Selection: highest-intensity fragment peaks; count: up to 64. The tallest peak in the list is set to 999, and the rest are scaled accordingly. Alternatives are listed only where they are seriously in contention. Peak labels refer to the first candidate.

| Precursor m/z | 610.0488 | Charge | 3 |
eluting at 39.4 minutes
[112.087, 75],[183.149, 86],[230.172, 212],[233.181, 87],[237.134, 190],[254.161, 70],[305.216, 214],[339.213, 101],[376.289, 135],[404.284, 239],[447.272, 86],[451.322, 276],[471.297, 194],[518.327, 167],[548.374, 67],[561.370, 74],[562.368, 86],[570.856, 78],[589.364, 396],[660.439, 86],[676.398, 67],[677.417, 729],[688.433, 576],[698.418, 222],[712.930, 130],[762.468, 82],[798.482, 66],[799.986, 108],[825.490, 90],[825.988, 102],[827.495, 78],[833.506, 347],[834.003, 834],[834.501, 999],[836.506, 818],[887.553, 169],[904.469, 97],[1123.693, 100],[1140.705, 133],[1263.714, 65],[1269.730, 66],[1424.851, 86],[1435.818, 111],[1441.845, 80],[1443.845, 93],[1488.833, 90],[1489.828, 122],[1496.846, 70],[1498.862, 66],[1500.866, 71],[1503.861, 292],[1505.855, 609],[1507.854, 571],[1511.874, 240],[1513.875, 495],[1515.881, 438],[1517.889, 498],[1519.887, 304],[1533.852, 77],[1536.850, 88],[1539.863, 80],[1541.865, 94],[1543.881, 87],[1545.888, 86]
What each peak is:
451.322: y1 +K[TMTpro]
677.417: y3 +PE
339.213: y3^2+
887.553: y5 +PI
1140.705: y7 +PR
570.856: y7^2+
1424.851: y10 +NAV
712.930: y10^2+
404.284: b1 +[TMTpro]-V
518.327: b2 +N
589.364: b3 +A
688.433: b4 +V
471.297: b6^2+ +PR
1123.693: y7-NH3
376.289: a1
561.370: a3
660.439: a4
112.087: imm. R-NH3
305.216: intact tag
Candidates: {"[TMTpro]-VNAVPRPIPEK[TMTpro]": "very strong"}
Modified residues: a TMTpro tag on the N-terminus and a TMTpro tag on K11 | Elemental formula: C71[13C]14H144N18[15N]4O21 | Mass error: +1.0 ppm | Bond coverage: 7 of 10 | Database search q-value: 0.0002 | Taxon: Homo sapiens | Observed mass: 1827.125 Da | Order not shown by the fragments: P5-R6, P7-I8, P9-E10

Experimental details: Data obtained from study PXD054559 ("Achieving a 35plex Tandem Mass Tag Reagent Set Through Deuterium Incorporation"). The biological material was derived from Homo sapiens. Sample details: material: cells. The protease here was trypsin. Precursors were fragmented using HCD.